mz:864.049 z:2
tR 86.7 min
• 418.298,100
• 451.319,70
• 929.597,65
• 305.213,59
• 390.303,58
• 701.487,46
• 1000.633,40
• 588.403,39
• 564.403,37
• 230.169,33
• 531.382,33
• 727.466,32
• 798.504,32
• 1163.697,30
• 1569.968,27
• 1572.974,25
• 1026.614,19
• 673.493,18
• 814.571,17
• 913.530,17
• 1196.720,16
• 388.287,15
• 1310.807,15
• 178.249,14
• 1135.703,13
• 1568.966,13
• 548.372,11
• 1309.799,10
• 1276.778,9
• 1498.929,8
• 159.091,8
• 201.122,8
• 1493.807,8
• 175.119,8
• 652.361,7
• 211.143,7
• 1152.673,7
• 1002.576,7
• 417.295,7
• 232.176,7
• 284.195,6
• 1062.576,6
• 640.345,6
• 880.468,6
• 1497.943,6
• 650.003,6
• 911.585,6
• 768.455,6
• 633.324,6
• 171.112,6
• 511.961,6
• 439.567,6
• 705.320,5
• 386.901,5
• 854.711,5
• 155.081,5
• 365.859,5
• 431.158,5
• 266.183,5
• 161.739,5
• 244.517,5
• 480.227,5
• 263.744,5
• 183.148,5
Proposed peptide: [TMTpro]-ILGLLDAYLK[TMTpro], near certain
Molecular formula: C70[13C]14H141N13[15N]4O20
Matched intensity: 71%
Bond coverage: 9 of 9
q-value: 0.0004
Organism: Homo sapiens
Observed mass: 1726.083 Da
Assignments:
451.319 → y1
564.403 → y2
727.466 → y3
798.504 → y4
913.530 → y5
1026.614 → y6
1196.720 → y8
1309.799 → y9
418.298 → b1
531.382 → b2
588.403 → b3
701.487 → b4
814.571 → b5
929.597 → b6
1000.633 → b7
1163.697 → b8
1276.778 → b9
911.585 → b6-18
390.303 → a1
673.493 → a4
1135.703 → a8
171.112 → internal LG
284.195 → internal LGL
305.213 → tag ion
1310.807 → y9+i

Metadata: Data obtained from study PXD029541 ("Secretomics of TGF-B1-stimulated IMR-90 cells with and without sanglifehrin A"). The sample material stems from Homo sapiens. The study asks whether the natural product sanglifehrin A, which targets the collagen chaperone cyclophilin B, reduces collagen secretion by activated myofibroblasts. The secreted proteins of TGF-beta1-stimulated IMR-90 lung fibroblasts, with and without sanglifehrin A, were profiled by TMT-labelled quantitative proteomics. Each run holds a fraction of one multiplexed pool. Conditioned medium (secretome) of IMR-90 fibroblasts; trypsin digestion, TMT labelling, pooling and fractionation; LC-MS/MS on an Orbitrap Fusion Lumos. Sample conditions: strain: IMR-90; material: lung fibroblast culture supernatant (secretome); method: TMT multiplexed, Orbitrap Fusion Lumos; extract: tryptic peptides. Proteins were digested with trypsin.